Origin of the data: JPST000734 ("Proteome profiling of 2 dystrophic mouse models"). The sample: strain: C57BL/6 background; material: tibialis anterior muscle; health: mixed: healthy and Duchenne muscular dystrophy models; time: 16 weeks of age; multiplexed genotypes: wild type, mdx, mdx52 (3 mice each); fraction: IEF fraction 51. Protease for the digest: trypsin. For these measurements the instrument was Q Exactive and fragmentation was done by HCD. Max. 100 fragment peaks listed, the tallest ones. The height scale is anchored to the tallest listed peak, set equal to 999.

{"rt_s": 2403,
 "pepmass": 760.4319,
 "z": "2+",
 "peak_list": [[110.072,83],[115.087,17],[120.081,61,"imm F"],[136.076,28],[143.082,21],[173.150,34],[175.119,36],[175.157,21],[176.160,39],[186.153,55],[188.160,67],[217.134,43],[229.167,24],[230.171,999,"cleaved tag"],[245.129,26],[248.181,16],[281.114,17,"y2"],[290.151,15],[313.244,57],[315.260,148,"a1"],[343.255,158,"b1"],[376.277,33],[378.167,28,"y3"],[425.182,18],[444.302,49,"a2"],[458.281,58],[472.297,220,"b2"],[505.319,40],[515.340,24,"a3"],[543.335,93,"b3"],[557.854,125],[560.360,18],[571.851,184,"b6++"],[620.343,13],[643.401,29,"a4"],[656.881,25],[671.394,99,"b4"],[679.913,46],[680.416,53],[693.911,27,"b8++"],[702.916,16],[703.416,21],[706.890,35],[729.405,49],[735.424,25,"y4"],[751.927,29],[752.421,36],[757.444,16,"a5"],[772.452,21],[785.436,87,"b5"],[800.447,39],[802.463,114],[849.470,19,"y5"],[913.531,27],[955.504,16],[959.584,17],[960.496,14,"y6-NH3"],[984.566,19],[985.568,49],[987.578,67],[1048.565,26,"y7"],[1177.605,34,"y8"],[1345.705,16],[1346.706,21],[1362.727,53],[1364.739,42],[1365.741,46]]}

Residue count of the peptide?
9 residues.

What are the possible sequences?
(tmt)-IEAQNK(tmt)PFD
Match confidence: secure

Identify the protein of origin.
Myosin-4 (Myh4, Q5SX39), residues 25 to 33; it is shared, with other genes numbering 2.

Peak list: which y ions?
y2, y3, y4, y5, y7 and y8.

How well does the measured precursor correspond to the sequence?
The error is +2.9 ppm, given a calculated m/z of 760.4297.

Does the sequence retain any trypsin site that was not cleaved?
Missed sites: 0.